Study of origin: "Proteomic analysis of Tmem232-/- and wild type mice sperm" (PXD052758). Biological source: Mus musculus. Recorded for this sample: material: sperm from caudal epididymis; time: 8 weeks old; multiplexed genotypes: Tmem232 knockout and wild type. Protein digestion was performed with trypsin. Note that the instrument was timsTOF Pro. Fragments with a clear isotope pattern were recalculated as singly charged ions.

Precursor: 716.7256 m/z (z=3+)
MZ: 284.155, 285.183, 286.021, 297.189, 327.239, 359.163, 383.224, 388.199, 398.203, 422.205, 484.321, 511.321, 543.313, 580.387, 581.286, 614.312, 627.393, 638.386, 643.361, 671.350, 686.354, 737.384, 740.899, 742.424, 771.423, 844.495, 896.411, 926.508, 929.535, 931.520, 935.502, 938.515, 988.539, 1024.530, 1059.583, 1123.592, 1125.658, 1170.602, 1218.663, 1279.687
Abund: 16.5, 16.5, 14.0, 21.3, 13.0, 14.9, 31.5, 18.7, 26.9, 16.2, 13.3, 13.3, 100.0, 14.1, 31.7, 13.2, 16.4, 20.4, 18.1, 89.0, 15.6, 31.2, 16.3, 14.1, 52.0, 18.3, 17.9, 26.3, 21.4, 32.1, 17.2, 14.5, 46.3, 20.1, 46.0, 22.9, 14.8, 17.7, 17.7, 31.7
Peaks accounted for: y5 = 543.313, y10 = 1024.530, y11 +V = 1123.592, y13 +GV = 1279.687, b3 +KC(cam)V = 388.199, b6 +PSV = 671.350, b9 +VVG = 926.508, a6 = 643.361
Likeliest peptide: KC(cam)VPSVVVGVVGMGHVPGIEK, 90%
Modified residues: carbamidomethylation on C2 | Mass error: -2.1 ppm | Explained intensity: 32% | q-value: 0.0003 | Taxon: Mus musculus | Observed mass: 2147.155 Da | Order not fixed by the main ion series: K1-V3, P4-V6, G12-V16, P17-K21